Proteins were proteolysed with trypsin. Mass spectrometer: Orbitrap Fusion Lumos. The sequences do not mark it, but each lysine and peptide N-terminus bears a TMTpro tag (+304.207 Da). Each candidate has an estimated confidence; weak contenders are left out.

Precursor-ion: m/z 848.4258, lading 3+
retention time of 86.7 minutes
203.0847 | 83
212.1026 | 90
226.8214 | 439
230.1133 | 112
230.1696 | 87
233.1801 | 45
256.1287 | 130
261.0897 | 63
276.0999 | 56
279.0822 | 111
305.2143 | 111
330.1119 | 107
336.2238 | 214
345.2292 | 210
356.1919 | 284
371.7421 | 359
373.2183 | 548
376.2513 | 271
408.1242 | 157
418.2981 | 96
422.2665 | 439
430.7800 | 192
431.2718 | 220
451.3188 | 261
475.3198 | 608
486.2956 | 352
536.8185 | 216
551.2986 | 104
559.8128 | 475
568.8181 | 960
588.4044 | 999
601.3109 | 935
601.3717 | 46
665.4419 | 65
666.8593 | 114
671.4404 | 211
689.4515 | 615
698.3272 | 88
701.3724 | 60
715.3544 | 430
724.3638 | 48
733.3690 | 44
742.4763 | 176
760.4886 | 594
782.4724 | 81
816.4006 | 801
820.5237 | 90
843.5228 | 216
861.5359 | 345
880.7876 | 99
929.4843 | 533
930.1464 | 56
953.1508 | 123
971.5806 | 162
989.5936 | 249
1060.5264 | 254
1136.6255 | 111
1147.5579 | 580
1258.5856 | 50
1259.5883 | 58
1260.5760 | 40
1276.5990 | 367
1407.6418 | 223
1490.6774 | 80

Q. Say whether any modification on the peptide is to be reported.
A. Yes, it is modified: oxidation on M8.

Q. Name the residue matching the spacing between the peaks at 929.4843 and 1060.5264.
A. The separation is 131.0421, consistent with methionine (M) at residue mass 131.0405.

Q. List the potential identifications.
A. AVITATQM(ox)MESMITNPMPTR (confidence 0.99)

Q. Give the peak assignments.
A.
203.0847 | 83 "unassigned"
212.1026 | 90 "internal-NP"
226.8214 | 439 "unassigned"
230.1133 | 112 "internal-TQ"
230.1696 | 87 "unassigned"
233.1801 | 45 "unassigned"
256.1287 | 130 "unassigned"
261.0897 | 63 "internal-ME"
276.0999 | 56 "internal-QM(ox)"
279.0822 | 111 "internal-M(ox)M"
305.2143 | 111 "tag ion"
330.1119 | 107 "unassigned"
336.2238 | 214 "unassigned"
345.2292 | 210 "unassigned"
356.1919 | 284 "y3-17"
371.7421 | 359 "unassigned"
373.2183 | 548 "y3"
376.2513 | 271 "b1"
408.1242 | 157 "internal-M(ox)ME"
418.2981 | 96 "unassigned"
422.2665 | 439 "unassigned"
430.7800 | 192 "unassigned"
431.2718 | 220 "unassigned"
451.3188 | 261 "unassigned"
475.3198 | 608 "b2"
486.2956 | 352 "unassigned"
536.8185 | 216 "unassigned"
551.2986 | 104 "unassigned"
559.8128 | 475 "unassigned"
568.8181 | 960 "unassigned"
588.4044 | 999 "b3"
601.3109 | 935 "y5"
601.3717 | 46 "unassigned"
665.4419 | 65 "unassigned"
666.8593 | 114 "unassigned"
671.4404 | 211 "b4-18"
689.4515 | 615 "b4"
698.3272 | 88 "y6-17"
701.3724 | 60 "unassigned"
715.3544 | 430 "y6"
724.3638 | 48 "unassigned"
733.3690 | 44 "unassigned"
742.4763 | 176 "b5-18"
760.4886 | 594 "b5"
782.4724 | 81 "unassigned"
816.4006 | 801 "y7"
820.5237 | 90 "unassigned"
843.5228 | 216 "b6-18"
861.5359 | 345 "b6"
880.7876 | 99 "unassigned"
929.4843 | 533 "y8"
930.1464 | 56 "unassigned"
953.1508 | 123 "unassigned"
971.5806 | 162 "b7-18"
989.5936 | 249 "b7"
1060.5264 | 254 "y9"
1136.6255 | 111 "b8"
1147.5579 | 580 "y10"
1258.5856 | 50 "y11-18"
1259.5883 | 58 "y11-18 isotope"
1260.5760 | 40 "unassigned"
1276.5990 | 367 "y11"
1407.6418 | 223 "y12"
1490.6774 | 80 "y13-64"

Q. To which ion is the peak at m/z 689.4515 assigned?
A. mz=689.4515; ion=b4; description=the first 4 residues (AVIT), charge 1+